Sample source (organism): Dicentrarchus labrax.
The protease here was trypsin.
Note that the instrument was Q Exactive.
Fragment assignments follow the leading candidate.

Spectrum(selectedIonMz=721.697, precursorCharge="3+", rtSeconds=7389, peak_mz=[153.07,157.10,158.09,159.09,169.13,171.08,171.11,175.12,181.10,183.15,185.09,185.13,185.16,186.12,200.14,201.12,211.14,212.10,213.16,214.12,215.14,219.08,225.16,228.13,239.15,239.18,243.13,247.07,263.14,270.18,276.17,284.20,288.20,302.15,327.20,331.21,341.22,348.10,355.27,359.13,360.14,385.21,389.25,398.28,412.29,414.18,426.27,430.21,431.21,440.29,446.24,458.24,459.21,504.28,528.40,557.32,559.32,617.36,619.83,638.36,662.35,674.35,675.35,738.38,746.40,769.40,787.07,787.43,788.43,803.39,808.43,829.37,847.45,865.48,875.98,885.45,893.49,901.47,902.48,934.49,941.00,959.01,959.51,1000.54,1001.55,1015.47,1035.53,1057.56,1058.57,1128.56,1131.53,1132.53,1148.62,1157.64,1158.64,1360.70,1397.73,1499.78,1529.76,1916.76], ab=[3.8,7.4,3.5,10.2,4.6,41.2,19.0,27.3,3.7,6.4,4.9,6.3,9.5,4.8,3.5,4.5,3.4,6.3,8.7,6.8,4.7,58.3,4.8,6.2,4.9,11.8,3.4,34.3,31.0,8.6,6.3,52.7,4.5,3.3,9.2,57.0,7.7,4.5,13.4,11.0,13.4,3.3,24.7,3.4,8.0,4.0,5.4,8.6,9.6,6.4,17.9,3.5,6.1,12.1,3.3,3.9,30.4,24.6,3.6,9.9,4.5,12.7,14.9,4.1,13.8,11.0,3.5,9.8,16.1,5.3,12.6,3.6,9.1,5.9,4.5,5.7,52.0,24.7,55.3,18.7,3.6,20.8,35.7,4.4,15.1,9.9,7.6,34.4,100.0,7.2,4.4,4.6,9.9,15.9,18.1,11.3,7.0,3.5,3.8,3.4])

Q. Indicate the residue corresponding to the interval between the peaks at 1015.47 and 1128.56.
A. Taking the difference yields 113.09, in agreement with leucine or isoleucine (L/I), residue mass 113.08.

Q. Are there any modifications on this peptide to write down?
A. The answer is no.

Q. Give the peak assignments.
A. y1 175.12, y2 288.20, y3 389.25, y4 504.28, y5 617.36, y6 746.40, y7 847.45, y8 934.49, y9 1035.53, y10 1148.62, y12 1360.70, y14++ 808.43, y16++ 893.49, y17++ 959.01, b2 247.07, b7 803.39, b9 1015.47, b10 1128.56, y1-NH3 158.09, y3-H2O++ 186.12, y13-NH3 1499.78, a2 219.08, int. GLV 270.18, int. MGL 302.15, int. STEL 431.21, int. TELD 459.21, y17++ M+1 959.51

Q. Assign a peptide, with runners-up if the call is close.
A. DMMGLVRPDITSTELDTLR, 99%

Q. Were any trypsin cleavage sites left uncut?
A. Count: 0.